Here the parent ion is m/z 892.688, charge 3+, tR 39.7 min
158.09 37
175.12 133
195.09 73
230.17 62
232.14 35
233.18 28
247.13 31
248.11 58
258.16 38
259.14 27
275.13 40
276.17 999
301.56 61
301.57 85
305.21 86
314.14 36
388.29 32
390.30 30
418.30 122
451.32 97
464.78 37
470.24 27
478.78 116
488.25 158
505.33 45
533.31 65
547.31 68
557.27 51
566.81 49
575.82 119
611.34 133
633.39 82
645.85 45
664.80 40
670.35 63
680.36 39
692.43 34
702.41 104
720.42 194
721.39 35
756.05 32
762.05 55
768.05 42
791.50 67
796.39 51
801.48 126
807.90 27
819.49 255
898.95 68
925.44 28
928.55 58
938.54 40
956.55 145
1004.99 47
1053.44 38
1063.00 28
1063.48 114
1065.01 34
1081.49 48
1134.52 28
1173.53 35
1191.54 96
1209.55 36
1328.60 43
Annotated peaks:
ion	m/z
y1	175.12
y2	276.17
y4	488.25
b1	418.30
b2	505.33
b3	633.39
b4	720.42
b5	819.49
b6	956.55
b6²⁺	478.78
b7²⁺	547.31
b8²⁺	575.82
b9²⁺	611.34
y1-NH3	158.09
y2-H2O	258.16
y2-NH3	259.14
y4-H2O	470.24
y5-H3PO4	557.27
y6-H3PO4	670.35
b4-H2O	702.41
b5-H2O	801.48
b6-H2O	938.54
b8-H2O²⁺	566.81
b10-H3PO4²⁺	645.85
a1	390.30
a4	692.43
a5	791.50
a6	928.55
int. HG	195.09
int. HH-CO	247.13
int. HH	275.13
int. PDT	314.14
whole tag	305.21
Matches:
* (+304.21)-LSQSVHHGAS(+79.97)S(+79.97)EGS(+79.97)LS(+79.97)PDTR | 98%
Modifications: a TMTpro tag on the N-terminus, phosphorylation on S10, phosphorylation on S11, phosphorylation on S14 and phosphorylation on S16
Chemical formula: C91[13C]7H163N29[15N]2O48P4
Calculated mass: 2675.0393 Da
Share of listed intensity explained: 70%
Neutral mass: 2675.042 Da
Residues whose order the peaks leave open: S10-S16, P17-D18

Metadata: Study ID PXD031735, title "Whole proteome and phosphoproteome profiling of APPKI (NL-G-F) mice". The sample under study is from Mus musculus. The sample: material: brain. Digestion was done with trypsin. The fragmentation method was HCD, and the measurements were made on Q Exactive HF.